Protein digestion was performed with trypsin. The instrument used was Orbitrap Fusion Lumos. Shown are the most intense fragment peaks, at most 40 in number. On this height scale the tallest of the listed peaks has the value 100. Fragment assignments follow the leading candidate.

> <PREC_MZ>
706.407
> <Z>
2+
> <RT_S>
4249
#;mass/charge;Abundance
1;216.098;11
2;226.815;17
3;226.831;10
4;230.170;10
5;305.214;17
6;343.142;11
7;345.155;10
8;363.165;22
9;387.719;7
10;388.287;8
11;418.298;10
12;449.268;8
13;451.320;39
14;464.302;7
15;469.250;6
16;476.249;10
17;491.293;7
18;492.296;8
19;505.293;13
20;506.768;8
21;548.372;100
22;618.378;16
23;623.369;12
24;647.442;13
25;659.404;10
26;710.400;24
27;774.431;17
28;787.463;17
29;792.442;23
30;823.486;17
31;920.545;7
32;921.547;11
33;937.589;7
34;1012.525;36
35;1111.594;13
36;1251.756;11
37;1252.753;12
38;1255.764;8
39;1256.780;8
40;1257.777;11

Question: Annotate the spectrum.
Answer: 451.320 [y_1] | 623.369 [y_3] | 710.400 [y_4] | 823.486 [y_5] | 216.098 [b_2] | 363.165 [b_3] | 476.249 [b_4] | 345.155 [b_3-H2O] | 305.214 [tag ion]

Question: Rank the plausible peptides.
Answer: NTFLIISGDK[+304.2071]
Match confidence: 99%

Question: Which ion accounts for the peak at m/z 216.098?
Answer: For m/z 216.098, the assignment is b_2: the first 2 residues (NT), charge 1+.

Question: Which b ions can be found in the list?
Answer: b2, b3 and b4.

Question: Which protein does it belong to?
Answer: Putative transcriptional regulator (Bd3465, Q6MHS5), residues 9 to 18.